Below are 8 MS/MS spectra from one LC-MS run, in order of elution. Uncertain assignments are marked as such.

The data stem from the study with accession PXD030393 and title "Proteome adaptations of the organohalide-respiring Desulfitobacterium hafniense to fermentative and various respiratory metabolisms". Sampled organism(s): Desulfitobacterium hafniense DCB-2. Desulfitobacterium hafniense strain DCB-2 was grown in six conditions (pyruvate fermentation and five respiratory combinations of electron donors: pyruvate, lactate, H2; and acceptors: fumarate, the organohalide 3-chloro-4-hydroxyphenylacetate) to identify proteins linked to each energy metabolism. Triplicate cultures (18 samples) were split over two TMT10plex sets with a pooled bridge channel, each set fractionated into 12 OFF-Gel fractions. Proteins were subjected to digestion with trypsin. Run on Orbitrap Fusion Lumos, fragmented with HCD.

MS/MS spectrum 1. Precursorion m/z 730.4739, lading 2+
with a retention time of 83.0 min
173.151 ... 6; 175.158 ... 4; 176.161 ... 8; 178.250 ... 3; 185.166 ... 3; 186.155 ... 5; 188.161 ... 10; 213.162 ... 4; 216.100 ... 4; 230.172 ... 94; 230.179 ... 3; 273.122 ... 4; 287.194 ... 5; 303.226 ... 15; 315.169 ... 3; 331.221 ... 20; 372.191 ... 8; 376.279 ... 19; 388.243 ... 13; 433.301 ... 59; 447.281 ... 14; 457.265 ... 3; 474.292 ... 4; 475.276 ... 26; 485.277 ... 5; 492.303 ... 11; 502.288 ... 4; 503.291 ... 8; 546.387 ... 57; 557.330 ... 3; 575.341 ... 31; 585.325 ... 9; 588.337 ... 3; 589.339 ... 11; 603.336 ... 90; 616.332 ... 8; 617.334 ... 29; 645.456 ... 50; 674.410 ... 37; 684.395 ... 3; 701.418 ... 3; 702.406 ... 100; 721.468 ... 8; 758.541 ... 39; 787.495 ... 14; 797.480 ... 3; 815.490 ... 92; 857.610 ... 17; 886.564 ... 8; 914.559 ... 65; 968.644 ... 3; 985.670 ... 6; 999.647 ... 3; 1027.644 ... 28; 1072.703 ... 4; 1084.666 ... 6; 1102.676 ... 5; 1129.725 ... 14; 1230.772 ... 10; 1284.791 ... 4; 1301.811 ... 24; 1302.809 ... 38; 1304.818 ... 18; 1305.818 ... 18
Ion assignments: 185.166 (internal VI-28); 213.162 (internal VI); 216.100 (internal SQ); 230.172 (whole tag); 273.122 (internal GSQ); 303.226 (a1); 315.169 (internal SQV); 331.221 (b1); 372.191 (internal GSQV); 376.279 (y1); 388.243 (b2); 433.301 (y2); 447.281 (a3); 457.265 (b3-18); 475.276 (b3); 546.387 (y3); 575.341 (a4); 585.325 (b4-18); 603.336 (b4); 645.456 (y4); 674.410 (a5); 684.395 (b5-18); 702.406 (b5); 721.468 (prec-18^2); 758.541 (y5); 787.495 (a6); 797.480 (b6-18); 815.490 (b6); 857.610 (y6); 886.564 (a7); 914.559 (b7); 968.644 (y7-17); 985.670 (y7); 999.647 (a8); 1027.644 (b8); 1072.703 (y8); 1084.666 (b9); 1129.725 (y9)
Match: [TMT6plex]-TGSQVIVLGK[TMT6plex]
P(correct): 99%
Could also be: none
Mods: a TMT 6/10/11-plex tag on the N-terminus and a TMT 6/10/11-plex tag on K10
Molecular formula: C60[13C]8H120N14[15N]2O18
Species: Desulfitobacterium hafniense

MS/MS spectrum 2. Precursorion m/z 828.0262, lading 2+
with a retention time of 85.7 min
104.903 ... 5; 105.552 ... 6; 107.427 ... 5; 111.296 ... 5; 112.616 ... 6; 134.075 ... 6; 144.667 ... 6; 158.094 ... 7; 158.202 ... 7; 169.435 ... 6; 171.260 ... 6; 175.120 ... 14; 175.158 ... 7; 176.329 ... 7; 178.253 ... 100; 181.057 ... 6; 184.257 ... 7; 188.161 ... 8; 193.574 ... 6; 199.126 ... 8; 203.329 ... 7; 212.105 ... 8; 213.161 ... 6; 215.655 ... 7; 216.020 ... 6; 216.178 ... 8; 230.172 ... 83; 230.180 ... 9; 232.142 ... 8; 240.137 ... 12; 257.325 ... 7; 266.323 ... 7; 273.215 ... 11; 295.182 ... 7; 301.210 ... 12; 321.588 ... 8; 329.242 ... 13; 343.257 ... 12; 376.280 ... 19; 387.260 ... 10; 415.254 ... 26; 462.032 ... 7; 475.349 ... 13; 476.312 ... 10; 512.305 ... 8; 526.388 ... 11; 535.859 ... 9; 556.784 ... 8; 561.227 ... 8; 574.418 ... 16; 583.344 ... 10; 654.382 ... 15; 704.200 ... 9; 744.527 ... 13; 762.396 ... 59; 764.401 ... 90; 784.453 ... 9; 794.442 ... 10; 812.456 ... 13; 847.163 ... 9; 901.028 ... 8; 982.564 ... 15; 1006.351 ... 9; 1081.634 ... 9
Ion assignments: 230.172 (whole tag); 240.137 (internal PAA); 273.215 (a1); 301.210 (b1); 376.280 (y1); 387.260 (a2); 415.254 (b2); 475.349 (y2); 512.305 (b3); 574.418 (y3); 583.344 (b4); 654.382 (b5); 744.527 (y5); 794.442 (b7-18); 812.456 (b7); 982.564 (b9); 1081.634 (b10)
Match: [TMT6plex]-ANPAAASVAVVVK[TMT6plex]
P(correct): 99%
Could also be: none
Mods: a TMT 6/10/11-plex tag on the N-terminus and a TMT 6/10/11-plex tag on K13
Molecular formula: C69[13C]8H133N17[15N]2O20
Species: Desulfitobacterium hafniense

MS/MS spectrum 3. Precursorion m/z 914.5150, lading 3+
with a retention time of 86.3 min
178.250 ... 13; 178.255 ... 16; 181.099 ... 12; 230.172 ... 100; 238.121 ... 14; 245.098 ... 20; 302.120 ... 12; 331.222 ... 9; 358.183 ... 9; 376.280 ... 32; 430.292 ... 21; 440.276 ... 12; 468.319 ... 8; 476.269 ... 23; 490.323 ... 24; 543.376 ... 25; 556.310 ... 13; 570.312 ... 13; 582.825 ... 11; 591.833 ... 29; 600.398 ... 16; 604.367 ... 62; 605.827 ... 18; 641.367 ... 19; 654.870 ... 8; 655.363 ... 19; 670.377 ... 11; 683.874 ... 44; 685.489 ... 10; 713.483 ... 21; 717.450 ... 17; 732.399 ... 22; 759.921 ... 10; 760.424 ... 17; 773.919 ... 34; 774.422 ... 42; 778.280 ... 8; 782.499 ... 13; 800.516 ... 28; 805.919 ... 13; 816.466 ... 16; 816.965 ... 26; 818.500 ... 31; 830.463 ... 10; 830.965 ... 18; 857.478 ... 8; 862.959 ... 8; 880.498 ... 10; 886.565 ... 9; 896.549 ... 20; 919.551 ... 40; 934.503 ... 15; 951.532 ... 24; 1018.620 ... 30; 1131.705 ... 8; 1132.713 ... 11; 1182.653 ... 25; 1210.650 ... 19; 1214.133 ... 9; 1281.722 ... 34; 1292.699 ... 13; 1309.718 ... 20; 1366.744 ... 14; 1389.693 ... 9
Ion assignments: 230.172 (whole tag); 302.120 (internal GPM[Oxidation]); 358.183 (internal PM[Oxidation]L); 376.280 (y1); 476.269 (b6^2); 490.323 (y2); 570.312 (b8^2); 604.367 (y3); 605.827 (b9^2); 655.363 (b10^2); 683.874 (b11^2); 717.450 (y4); 732.399 (b12^2); 805.919 (b13^2); 818.500 (y5); 919.551 (y6); 934.503 (b6-17); 951.532 (b6); 1018.620 (y7); 1131.705 (y8); 1132.713 (y8+i); 1182.653 (a9); 1210.650 (b9); 1281.722 (a10); 1292.699 (b10-17); 1309.718 (b10); 1366.744 (b11)
Match: [TMT6plex]-IHRP[Oxidation]SDTSAVGPM[Oxidation]LVTTLNNK[TMT6plex]
P(correct): 35%
Could also be: [TMT6plex]-IH[Oxidation]RPSDTSAVGPM[Oxidation]LVTTLNNK[TMT6plex] (35%)

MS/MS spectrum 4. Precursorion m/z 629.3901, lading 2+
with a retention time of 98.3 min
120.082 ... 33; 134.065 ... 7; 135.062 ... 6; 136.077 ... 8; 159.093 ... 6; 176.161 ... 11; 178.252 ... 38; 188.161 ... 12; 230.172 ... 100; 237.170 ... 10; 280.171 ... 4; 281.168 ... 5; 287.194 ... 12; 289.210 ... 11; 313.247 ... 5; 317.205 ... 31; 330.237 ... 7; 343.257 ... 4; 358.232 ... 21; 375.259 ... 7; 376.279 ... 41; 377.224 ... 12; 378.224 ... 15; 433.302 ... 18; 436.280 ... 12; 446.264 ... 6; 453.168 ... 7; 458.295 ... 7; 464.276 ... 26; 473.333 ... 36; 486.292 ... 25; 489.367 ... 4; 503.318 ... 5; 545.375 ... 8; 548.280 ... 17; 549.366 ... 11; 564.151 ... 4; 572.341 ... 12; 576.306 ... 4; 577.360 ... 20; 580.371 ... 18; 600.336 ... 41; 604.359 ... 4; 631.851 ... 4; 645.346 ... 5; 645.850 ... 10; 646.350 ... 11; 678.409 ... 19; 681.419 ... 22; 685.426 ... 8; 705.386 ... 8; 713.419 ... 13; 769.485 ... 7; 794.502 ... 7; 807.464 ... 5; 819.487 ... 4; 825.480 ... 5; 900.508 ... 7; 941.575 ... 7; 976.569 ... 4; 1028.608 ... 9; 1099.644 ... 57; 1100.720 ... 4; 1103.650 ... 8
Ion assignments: 120.082 (imm(F)); 230.172 (whole tag); 289.210 (a1); 317.205 (b1); 376.279 (y1); 433.302 (y2); 436.280 (a2); 446.264 (b2-18); 464.276 (b2); 549.366 (a3); 577.360 (b3); 580.371 (y3); 678.409 (b4); 681.419 (y4); 794.502 (y5); 807.464 (b5-18); 825.480 (b5); 941.575 (y6)
Match: [TMT6plex]-SFLTFGK[TMT6plex]
P(correct): 99%
Could also be: none
Mods: a TMT 6/10/11-plex tag on the N-terminus and a TMT 6/10/11-plex tag on K7
Molecular formula: C55[13C]8H98N10[15N]2O14
Species: Desulfitobacterium hafniense

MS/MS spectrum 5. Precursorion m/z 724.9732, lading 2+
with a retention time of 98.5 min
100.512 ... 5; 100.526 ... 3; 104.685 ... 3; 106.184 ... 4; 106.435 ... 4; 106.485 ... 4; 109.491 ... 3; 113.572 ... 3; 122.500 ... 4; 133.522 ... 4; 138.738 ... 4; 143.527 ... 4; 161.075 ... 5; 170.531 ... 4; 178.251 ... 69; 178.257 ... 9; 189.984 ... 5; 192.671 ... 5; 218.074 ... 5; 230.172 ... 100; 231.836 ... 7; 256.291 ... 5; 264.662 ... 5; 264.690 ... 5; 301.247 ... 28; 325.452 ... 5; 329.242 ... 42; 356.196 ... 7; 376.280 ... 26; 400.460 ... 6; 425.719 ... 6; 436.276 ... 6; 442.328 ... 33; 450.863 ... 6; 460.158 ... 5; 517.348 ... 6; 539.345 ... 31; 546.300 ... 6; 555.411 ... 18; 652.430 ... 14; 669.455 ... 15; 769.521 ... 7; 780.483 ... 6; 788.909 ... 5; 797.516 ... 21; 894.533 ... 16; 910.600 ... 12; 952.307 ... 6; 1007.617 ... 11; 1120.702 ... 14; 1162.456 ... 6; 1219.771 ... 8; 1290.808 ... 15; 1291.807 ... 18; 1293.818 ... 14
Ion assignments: 230.172 (whole tag); 301.247 (a1); 329.242 (b1); 356.196 (internal LNQ); 376.280 (y1); 442.328 (b2); 539.345 (y2); 555.411 (b3); 652.430 (y3); 669.455 (b4); 769.521 (a5); 780.483 (y4); 797.516 (b5); 894.533 (y5); 910.600 (b6); 1007.617 (y6); 1120.702 (y7)
Match: [TMT6plex]-VLLNQLYK[TMT6plex]
P(correct): 99%
Could also be: none
Mods: a TMT 6/10/11-plex tag on the N-terminus and a TMT 6/10/11-plex tag on K8
Molecular formula: C63[13C]8H119N13[15N]2O16
Species: Desulfitobacterium hafniense

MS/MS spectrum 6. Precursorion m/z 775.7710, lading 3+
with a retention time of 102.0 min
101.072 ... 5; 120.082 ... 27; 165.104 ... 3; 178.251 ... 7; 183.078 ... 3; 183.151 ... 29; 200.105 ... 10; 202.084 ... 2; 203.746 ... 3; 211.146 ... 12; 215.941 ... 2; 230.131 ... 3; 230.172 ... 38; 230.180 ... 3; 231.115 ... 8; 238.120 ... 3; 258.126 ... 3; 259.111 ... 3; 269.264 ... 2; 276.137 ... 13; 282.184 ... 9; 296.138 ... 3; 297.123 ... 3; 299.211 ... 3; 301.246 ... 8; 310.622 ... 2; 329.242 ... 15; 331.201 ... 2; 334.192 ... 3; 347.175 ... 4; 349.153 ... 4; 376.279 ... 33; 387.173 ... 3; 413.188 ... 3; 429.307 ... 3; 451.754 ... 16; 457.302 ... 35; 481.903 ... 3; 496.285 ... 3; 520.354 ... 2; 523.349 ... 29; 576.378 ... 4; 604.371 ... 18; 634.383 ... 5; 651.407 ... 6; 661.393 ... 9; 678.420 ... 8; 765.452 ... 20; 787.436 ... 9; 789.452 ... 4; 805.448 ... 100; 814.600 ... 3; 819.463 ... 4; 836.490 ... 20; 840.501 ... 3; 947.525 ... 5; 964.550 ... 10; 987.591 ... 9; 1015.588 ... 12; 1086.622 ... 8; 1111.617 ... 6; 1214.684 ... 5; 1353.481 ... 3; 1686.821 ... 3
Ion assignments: none made
Match: not identified

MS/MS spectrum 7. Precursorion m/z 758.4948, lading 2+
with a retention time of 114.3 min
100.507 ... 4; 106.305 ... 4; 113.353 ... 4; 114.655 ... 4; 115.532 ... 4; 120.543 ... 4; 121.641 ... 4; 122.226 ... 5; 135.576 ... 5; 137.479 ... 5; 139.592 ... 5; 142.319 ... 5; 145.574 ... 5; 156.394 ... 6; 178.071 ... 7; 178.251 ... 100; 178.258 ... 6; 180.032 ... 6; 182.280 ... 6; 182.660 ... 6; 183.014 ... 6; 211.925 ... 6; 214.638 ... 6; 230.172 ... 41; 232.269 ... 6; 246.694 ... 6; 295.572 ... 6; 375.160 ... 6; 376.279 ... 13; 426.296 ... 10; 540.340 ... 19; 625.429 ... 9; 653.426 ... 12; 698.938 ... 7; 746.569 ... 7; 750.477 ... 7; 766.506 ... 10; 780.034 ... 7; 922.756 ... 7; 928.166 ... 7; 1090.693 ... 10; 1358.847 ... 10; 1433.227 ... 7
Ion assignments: 230.172 (whole tag); 376.279 (y1); 426.296 (b2); 540.340 (b3); 625.429 (a4); 653.426 (b4); 750.477 (y5); 766.506 (b5); 1090.693 (y8)
Match: [TMT6plex]-PVNIIFGGLK[TMT6plex]
P(correct): 99%
Could also be: none
Mods: a TMT 6/10/11-plex tag on the N-terminus and a TMT 6/10/11-plex tag on K10
Molecular formula: C67[13C]8H124N14[15N]2O16
Species: Desulfitobacterium hafniense

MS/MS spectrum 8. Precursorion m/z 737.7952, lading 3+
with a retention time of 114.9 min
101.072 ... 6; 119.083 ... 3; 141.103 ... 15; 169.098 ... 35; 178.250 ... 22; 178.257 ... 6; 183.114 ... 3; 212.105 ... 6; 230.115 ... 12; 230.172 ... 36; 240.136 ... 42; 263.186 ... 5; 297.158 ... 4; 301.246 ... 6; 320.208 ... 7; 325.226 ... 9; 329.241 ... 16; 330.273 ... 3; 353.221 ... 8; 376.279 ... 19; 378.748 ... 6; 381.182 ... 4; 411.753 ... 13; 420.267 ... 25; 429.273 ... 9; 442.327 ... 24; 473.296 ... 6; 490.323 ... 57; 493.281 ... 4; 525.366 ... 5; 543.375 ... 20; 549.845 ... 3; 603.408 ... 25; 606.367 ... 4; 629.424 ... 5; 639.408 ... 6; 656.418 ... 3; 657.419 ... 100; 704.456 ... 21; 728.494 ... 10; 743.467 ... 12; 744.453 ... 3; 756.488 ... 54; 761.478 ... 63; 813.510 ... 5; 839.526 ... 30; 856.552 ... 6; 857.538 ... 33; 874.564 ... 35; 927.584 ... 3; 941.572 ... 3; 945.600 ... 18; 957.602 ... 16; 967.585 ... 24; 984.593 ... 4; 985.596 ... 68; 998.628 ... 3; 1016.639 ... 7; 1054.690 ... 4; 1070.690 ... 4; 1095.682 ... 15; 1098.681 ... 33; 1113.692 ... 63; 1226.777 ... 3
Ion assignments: 101.072 (imm(Q)); 141.103 (internal PA-28); 169.098 (internal PA); 212.105 (internal TQ-18); 230.115 (internal TQ); 230.172 (whole tag); 240.136 (internal PAA); 301.246 (a1); 329.241 (b1); 353.221 (internal IPAA); 376.279 (y1); 429.273 (y6-17^2); 442.327 (b2); 490.323 (y2); 525.366 (b3-18); 543.375 (b3); 603.408 (y3); 629.424 (a4); 639.408 (b4-18); 657.419 (b4); 704.456 (y4); 728.494 (a5); 743.467 (y5-18); 744.453 (y5-17); 756.488 (b5); 761.478 (y5); 839.526 (b6-18); 856.552 (y6-18); 857.538 (b6); 874.564 (y6); 927.584 (y7-18); 945.600 (y7); 957.602 (a7); 967.585 (b7-18); 985.596 (b7); 998.628 (y8-18); 1016.639 (y8); 1070.690 (a8); 1095.682 (y9-18); 1098.681 (b8); 1113.692 (y9); 1226.777 (y10)
Match: [TMT6plex]-VLTNVTQIPAALGTLNK[TMT6plex]
P(correct): 99%
Could also be: none
Mods: a TMT 6/10/11-plex tag on the N-terminus and a TMT 6/10/11-plex tag on K17
Molecular formula: C94[13C]8H177N23[15N]2O28
Species: Desulfitobacterium hafniense